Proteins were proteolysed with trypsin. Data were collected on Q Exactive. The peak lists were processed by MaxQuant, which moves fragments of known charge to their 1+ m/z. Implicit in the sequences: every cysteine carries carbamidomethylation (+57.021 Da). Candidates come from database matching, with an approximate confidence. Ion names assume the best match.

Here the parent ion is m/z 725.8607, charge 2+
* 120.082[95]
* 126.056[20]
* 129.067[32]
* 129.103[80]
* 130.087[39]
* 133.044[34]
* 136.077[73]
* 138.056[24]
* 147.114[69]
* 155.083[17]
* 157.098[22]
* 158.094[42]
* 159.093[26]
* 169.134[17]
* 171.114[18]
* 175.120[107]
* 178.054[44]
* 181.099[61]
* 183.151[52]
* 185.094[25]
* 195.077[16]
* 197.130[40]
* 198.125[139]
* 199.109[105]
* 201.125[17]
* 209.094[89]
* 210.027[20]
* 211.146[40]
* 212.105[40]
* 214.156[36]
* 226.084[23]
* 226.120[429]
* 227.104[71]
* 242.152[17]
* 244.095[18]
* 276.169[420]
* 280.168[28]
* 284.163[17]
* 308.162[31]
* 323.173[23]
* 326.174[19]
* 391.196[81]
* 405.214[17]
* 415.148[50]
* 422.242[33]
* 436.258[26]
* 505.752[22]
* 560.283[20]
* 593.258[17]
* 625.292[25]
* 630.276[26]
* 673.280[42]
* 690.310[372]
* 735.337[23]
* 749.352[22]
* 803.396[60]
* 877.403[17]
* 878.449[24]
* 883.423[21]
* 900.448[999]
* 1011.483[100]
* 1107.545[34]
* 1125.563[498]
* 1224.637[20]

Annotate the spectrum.
y(1) +R at 175.12, y(2) +T at 276.17, y(3) +D at 391.20, y(5) +SD at 593.26, y(6) +P at 690.31, y(7) +L at 803.40, y(8) +P at 900.45, y(10) +PQ at 1125.56, y(11) +V at 1224.64, b(2) +EP at 227.10, b(3) +V at 326.17, y(1)-NH3 at 158.09, y(6)-NH3 at 673.28, y(8)-NH3 at 883.42, y(9)-NH3 at 1011.48, y(9)-H2O²⁺ at 505.75, y(10)-H2O at 1107.55, b(2)-H2O at 209.09, b(3)-H2O at 308.16, b(4)-H2O at 405.21, a(2) at 199.11, int. PS-CO at 157.10, int. PV-CO at 169.13, int. PL-CO at 183.15, int. PS at 185.09, int. PV at 197.13, int. PQ-CO at 198.13, int. PL at 211.15, int. PQ at 226.12, int. PQP at 323.17, int. PSDD at 415.15, int. PVPQ at 422.24, int. PQPL at 436.26, int. PLPSDD at 625.29

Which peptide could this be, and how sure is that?
EPVPQPLPSDDTR 0.99